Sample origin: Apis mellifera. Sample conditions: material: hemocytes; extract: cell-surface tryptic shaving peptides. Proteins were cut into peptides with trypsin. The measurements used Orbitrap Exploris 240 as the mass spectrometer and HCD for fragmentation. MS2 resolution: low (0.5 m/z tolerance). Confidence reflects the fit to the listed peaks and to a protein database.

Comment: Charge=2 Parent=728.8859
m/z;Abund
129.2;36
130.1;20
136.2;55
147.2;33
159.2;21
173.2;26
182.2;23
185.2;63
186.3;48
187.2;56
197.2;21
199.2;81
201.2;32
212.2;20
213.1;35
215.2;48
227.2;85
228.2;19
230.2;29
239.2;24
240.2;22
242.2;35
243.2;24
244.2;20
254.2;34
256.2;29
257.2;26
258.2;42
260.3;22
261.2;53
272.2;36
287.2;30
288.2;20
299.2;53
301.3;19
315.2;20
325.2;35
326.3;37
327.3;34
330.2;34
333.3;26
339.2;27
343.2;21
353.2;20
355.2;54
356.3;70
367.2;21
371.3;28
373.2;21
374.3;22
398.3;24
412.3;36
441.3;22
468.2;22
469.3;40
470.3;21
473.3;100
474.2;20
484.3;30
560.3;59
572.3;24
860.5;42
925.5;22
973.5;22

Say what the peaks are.
147.2 y1, 261.2 y3, 473.3 y5, 560.3 y6, 330.2 y7++, 860.5 y9, 973.5 y10, 227.2 b2, 355.2 b3, 484.3 b4, 129.2 y1-H2O, 199.2 a2, 474.2 y5 isotope

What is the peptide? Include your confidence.
LLQEISNVSPDGGK
Chance of being right: 0.99

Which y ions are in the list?
y1, y3, y5, y6, y7, y9 and y10.

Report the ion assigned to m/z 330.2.
m/z 330.2 is labelled y7++, which refers to the last 7 residues (VSPDGGK), charge 2+.

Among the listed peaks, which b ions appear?
b2, b3 and b4.

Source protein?
RNA helicase (LOC102655407, A0A7M7MQH4), residues 350 to 363.